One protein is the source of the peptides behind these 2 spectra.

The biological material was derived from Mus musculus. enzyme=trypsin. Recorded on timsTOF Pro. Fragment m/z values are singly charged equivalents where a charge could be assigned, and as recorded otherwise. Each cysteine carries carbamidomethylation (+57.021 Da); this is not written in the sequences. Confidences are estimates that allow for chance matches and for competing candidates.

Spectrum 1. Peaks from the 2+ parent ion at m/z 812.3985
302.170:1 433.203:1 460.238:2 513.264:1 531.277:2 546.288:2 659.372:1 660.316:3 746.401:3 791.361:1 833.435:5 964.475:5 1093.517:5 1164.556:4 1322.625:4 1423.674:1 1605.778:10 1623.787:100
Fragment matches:
302.17: b2
433.20: y3
460.24: b4
513.26: b5-H2O
531.28: b5
546.29: y4
659.37: y5
660.32: b6
746.40: y6
791.36: b7
833.44: y7
964.48: y8
1093.52: y9
1164.56: y10
1322.63: y12
1423.67: y13
1623.79: parent
Proposed peptides: {"K(lac)TGTAEMSSILEER": 0.90}

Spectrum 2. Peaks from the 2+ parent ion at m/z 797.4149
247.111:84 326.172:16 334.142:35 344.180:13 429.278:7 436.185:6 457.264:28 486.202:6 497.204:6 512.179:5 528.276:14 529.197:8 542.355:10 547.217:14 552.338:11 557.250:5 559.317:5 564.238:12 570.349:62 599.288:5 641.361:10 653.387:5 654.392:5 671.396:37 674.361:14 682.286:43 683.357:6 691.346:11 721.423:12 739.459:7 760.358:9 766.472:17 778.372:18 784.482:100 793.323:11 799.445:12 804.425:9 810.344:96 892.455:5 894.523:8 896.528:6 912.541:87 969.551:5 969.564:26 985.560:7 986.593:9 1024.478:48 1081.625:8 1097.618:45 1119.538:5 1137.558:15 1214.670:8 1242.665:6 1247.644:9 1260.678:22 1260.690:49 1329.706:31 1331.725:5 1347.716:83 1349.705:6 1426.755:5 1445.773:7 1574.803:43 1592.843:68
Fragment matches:
247.11: y2
326.17: b3-H2O
334.14: y3
344.18: b3
436.19: internal-GQYS
457.26: b4
497.20: y4
528.28: internal-K(hib)QGQ
542.36: a5
552.34: b5-H2O
570.35: b5
674.36: b11^2
682.29: y6
766.47: b6-H2O
784.48: b6
793.32: y7-NH3
810.34: y7
894.52: b7-H2O
912.54: b7
969.56: b8
1024.48: y8
1097.62: b9
1119.54: y9-H2O
1137.56: y9
1242.67: b10-H2O
1260.68: b10
1329.71: b11-H2O
1347.72: b11
1426.76: b12-H2O
Proposed peptides: {"LTELLK(hib)QGQYSPM": 0.90}

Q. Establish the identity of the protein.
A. ATP synthase F(1) complex subunit alpha, mitochondrial (Atp5f1a, Q03265).

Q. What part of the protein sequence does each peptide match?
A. KTGTAEMSSILEER (45-58), LTELLKQGQYSPM (467-479).

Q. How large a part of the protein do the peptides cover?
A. 5% of the protein: 27 of 553 residues.